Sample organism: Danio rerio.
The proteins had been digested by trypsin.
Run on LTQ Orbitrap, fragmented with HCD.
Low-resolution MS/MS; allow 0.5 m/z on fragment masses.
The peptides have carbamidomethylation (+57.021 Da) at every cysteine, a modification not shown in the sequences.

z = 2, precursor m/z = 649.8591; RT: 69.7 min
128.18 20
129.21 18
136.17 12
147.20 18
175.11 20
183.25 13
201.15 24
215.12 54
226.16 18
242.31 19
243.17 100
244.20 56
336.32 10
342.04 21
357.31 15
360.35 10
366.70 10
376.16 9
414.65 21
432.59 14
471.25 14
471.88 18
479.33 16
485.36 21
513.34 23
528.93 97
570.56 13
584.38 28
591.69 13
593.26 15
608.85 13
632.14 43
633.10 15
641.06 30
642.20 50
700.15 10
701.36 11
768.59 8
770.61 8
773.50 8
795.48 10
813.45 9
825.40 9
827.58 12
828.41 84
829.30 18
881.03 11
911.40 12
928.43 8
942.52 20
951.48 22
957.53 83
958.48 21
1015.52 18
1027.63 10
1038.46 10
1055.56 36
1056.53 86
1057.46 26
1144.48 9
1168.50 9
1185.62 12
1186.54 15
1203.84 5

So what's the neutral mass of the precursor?
Neutral mass: 1297.704 Da; formula: (m/z − 1.00728) × 2.

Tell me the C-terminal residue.
Residue: lysine (K).

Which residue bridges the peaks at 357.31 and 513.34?
The residue matching the gap of 156.03 is arginine (R), residue mass 156.10.

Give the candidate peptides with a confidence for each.
LEVEWERLPK (prob. 99%)

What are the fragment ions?
* 147.20 = y1
* 215.12 = a2
* 226.16 = y2-H2O
* 243.17 = b2
* 244.20 = y2
* 357.31 = y3
* 471.25 = b4
* 471.88 = b7++
* 479.33 = y7++
* 513.34 = y4
* 528.93 = y8++
* 641.06 = prec-H2O++
* 642.20 = y5
* 828.41 = y6
* 829.30 = y6 isotope
* 942.52 = b7
* 957.53 = y7
* 958.48 = y7 isotope
* 1055.56 = b8
* 1056.53 = y8
* 1057.46 = y8 isotope
* 1185.62 = y9

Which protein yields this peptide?
Vitellogenin 6 precursor (vtg6, A0A8M1NG90), residues 1272 to 1281 (shared; other genes: 2).

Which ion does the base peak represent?
The peak at m/z 243.17 is the ion b2, which here means the first 2 residues (LE), charge 1+.